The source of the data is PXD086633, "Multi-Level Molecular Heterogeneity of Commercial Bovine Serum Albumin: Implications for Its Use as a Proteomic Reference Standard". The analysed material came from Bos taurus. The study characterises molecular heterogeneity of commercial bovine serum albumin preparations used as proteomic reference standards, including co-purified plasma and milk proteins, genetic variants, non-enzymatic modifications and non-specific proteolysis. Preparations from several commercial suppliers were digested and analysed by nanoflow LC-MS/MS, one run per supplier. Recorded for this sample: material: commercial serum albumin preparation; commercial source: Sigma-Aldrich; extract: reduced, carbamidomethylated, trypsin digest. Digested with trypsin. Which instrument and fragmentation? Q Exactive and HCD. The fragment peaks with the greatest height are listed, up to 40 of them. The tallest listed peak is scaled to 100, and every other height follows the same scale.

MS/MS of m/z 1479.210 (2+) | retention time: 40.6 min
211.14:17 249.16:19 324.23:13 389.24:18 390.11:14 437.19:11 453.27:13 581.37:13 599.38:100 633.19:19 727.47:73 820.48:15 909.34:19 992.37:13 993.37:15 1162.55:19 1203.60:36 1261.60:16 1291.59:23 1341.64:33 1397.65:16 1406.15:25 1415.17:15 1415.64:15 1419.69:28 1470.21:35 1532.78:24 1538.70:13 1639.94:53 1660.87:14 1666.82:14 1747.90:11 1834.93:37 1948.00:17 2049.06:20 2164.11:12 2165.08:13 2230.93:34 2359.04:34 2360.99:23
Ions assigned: {"389.24": "y3+ +LEK", "599.38": "y5+ +PL", "727.47": "y6+ +K", "1162.55": "y9+ +C(cam)C(cam)D", "1291.59": "y10+ +E", "1419.69": "y11+ +K", "1532.78": "y12+ +L", "1660.87": "y13+ +K", "1747.90": "y14+ +S", "1834.93": "y15+ +S", "1948.00": "y16+ +I", "2049.06": "y17+ +T", "2164.11": "y18+ +D", "1203.60": "y20++ +NQ", "1397.65": "y23++ +IC(cam)D", "437.19": "b3+ +YIC(cam)", "909.34": "b7+", "1538.70": "b13+", "1666.82": "b14+ +K", "2230.93": "b18+", "2359.04": "b19+ +K", "1341.64": "b22++ +PLL", "1406.15": "b23++ +E", "581.37": "y5-H2O+", "992.37": "b8-H2O+", "993.37": "b8-NH3+", "249.16": "a2+", "1470.21": "prec-H2O++", "211.14": "int PL", "324.23": "int PLL", "390.11": "int C(cam)DN", "453.27": "int PLLE"}
Candidate: YIC(cam)DNQDTISSKLKEC(cam)C(cam)DKPLLEK
Certainty: 99%
Mods: carbamidomethylation on C3, carbamidomethylation on C16 and carbamidomethylation on C17 | Share of listed intensity explained: 82% | Cleavages seen: 18 of 23 | Protein match: Albumin (ALB, P02769) | Position in protein: 286-309 | Organism: Bos taurus | Stretches of unproven order: I2-C3, N5-Q6, C16-D18, P20-L21